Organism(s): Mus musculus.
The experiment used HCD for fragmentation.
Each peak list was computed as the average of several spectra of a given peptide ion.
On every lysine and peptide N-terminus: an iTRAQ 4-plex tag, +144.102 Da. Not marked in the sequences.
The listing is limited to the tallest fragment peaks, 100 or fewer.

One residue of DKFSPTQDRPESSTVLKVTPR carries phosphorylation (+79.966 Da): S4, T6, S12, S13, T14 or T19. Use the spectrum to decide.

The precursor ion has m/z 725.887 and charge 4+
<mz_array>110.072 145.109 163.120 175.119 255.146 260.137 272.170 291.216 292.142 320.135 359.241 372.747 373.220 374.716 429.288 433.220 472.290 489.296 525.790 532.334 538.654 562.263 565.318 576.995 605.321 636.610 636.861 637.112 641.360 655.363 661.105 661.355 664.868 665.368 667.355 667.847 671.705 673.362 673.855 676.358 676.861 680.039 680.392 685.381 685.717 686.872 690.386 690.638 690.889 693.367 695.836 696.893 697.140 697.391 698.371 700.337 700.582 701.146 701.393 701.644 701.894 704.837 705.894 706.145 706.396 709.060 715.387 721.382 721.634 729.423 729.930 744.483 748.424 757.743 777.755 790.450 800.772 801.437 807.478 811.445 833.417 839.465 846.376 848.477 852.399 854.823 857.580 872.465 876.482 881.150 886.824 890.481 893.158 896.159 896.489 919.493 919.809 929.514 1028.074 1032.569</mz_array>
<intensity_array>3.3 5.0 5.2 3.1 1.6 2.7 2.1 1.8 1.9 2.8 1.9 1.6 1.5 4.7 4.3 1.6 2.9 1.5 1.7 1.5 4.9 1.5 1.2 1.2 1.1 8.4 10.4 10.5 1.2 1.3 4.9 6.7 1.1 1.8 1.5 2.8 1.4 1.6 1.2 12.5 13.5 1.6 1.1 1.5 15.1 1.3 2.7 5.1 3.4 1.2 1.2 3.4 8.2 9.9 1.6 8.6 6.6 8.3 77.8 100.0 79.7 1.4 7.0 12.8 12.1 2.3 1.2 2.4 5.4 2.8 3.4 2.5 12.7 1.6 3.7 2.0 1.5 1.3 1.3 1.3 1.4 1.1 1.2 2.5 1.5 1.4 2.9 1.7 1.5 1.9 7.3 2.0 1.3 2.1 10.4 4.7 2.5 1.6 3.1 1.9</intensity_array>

DKFS(ph)PTQDRPESSTVLKVTPR, modified at S4. Agreement with y17^3 at 685.717 and y17^2 at 1028.074 is found for S4 but not for T6. Ion(s) y13^3 at 538.654, y17^3 at 685.717 and y17^2 at 1028.074: match for S4, no match for S12. Ion(s) y13^3 at 538.654, y17^3 at 685.717 and y17^2 at 1028.074: match for S4, no match for S13.

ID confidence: 98%
Peak annotations:
145.109: intact tag
175.119: y1
255.146: y2-17
260.137: b1
272.170: y2
372.747: y5^2
373.220: y3
374.716: b4-98^2
429.288: y6^2
472.290: y4
532.334: b2
538.654: y13^3
576.995: y14^3
661.105: y20^4
661.355: y20^4 iso1
673.362: b9-98^2
673.855: b9-98^2 iso1
685.717: y17^3
701.393: precursor-98^4
701.644: precursor-98^4 iso1
701.894: precursor-98^4 iso2
721.382: precursor-18^4
721.634: precursor-17^4
729.423: y12^2
729.930: y12^2 iso1
744.483: y5
748.424: b4-98
807.478: y13^2
857.580: y6
881.150: y20^3
1028.074: y17^2